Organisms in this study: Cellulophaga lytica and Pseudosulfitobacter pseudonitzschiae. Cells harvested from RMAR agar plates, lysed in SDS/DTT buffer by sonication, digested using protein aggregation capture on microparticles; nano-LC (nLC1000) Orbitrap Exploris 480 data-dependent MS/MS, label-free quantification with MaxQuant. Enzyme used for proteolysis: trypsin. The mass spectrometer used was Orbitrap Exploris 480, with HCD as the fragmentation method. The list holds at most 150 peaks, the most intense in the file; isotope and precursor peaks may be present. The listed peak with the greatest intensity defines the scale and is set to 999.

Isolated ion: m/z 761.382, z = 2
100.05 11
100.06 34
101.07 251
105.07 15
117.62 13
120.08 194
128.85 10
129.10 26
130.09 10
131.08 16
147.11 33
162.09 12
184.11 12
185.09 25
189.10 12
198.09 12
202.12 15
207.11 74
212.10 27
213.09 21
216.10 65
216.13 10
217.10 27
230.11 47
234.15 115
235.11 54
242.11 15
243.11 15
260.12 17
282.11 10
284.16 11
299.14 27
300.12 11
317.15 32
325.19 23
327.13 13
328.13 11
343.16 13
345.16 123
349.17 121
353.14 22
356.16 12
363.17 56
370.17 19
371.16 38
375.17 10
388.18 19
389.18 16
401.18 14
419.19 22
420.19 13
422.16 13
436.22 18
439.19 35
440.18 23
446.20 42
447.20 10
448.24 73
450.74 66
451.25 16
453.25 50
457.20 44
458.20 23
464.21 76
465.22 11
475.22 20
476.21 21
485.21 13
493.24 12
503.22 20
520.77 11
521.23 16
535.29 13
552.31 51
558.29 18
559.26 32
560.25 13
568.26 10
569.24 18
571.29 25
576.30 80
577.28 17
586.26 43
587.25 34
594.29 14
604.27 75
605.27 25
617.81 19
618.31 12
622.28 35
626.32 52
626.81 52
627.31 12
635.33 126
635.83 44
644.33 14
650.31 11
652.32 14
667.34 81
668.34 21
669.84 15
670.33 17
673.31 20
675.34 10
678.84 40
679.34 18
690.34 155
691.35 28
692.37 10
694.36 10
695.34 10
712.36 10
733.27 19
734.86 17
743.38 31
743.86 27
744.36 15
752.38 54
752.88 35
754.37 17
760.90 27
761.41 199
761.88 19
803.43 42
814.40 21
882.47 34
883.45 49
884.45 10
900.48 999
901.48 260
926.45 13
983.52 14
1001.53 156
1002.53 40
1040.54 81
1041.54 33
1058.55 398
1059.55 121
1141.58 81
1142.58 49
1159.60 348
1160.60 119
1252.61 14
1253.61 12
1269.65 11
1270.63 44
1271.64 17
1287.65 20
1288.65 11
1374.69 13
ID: FSQTGTPLNQVDSK (confidence 99%)
Matched intensity: 79%
Cleavages seen: 13 of 13
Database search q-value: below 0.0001
Taxon: Cellulophaga lytica
Measured neutral mass: 1520.749 Da
Stretches of unproven order: none
Marked peaks:
- 101.07: imm(Q)
- 120.08: imm(F)
- 129.10: y1-H2O
- 130.09: y1-NH3
- 147.11: y1
- 198.09: int(SQ-H2O)
- 202.12: int(QT-CO)
- 207.11: a2
- 212.10: int(QT-H2O)
- 216.10: int(SQ)
- 216.13: y2-H2O
- 217.10: b2-H2O
- 230.11: int(QT)
- 234.15: y2
- 235.11: b2
- 242.11: int(TGT-H2O)
- 243.11: int(NQ)
- 260.12: int(TGT)
- 299.14: int(SQT-H2O)
- 317.15: int(SQT)
- 343.16: int(QVD)
- 345.16: b3-H2O
- 349.17: y3
- 363.17: b3
- 388.18: int(QTGT)
- 436.22: a4
- 446.20: b4-H2O
- 448.24: y4
- 450.74: y8++
- 451.25: y8++ isotope
- 453.25: int(PLNQ)
- 457.20: int(NQVD)
- 464.21: b4
- 465.22: b4 isotope
- 493.24: a5
- 503.22: b5-H2O
- 520.77: y10-H2O++
- 521.23: b5
- 552.31: int(PLNQV)
- 558.29: y5-H2O
- 571.29: y11-H2O++
- 576.30: y5
- 594.29: a6
- 604.27: b6-H2O
- 622.28: b6
- 635.33: y12-H2O++
- 635.83: y12-H2O++ isotope
- 644.33: y12++
- 667.34: int(PLNQVD)
- 668.34: int(PLNQVD) isotope
- 673.31: y6-NH3
- 678.84: y13-H2O++
- 679.34: y13-H2O++ isotope
- 690.34: y6
- 691.35: y6 isotope
- 752.38: prec-H2O++
- 752.88: prec-H2O++ isotope
- 803.43: y7
- 814.40: b8-H2O
- 882.47: y8-H2O
- 883.45: y8-NH3
- 900.48: y8
- 901.48: y8 isotope
- 983.52: y9-H2O
- 1001.53: y9
- 1002.53: y9 isotope
- 1040.54: y10-H2O
- 1041.54: y10-H2O isotope
- 1058.55: y10
- 1059.55: y10 isotope
- 1141.58: y11-H2O
- 1142.58: y11-H2O isotope
- 1159.60: y11
- 1160.60: y11 isotope
- 1269.65: y12-H2O
- 1287.65: y12
- 1288.65: y12 isotope
- 1374.69: y13